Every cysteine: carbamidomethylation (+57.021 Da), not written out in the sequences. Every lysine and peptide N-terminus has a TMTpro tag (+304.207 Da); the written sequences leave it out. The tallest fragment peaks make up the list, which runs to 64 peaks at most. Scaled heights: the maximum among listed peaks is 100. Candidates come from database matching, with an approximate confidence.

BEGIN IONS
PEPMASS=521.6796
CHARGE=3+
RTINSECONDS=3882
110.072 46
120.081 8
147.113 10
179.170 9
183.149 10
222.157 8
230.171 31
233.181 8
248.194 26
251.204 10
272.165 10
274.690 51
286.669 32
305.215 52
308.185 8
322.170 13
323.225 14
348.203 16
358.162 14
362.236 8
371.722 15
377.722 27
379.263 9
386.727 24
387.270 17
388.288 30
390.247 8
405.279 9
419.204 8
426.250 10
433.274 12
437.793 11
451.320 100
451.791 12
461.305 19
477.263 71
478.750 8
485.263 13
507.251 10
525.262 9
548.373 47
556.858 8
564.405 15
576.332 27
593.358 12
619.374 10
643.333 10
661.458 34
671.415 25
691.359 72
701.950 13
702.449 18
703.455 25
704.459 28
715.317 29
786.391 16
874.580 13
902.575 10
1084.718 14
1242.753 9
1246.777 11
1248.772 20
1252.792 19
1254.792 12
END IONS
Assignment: RINLTPLK 60%; or QLLSRLPK 5%
More than one peptide fits the precursor and some of the fragments.
Measured neutral mass: 1562.017 Da
Peaks accounted for (top candidate): 305.215 is whole tag | 451.320 is y1 | 451.791 is b5++ | 556.858 is b7++ | 564.405 is y2 | 661.458 is y3 | 671.415 is b3-NH3 | 874.580 is a5 | 902.575 is b5

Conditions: Recorded for this sample: organism: Homo sapiens; influenza A virus; strain: A549; material: cells; fraction: F14. Enzyme: trypsin. Ion dissociation was performed by HCD.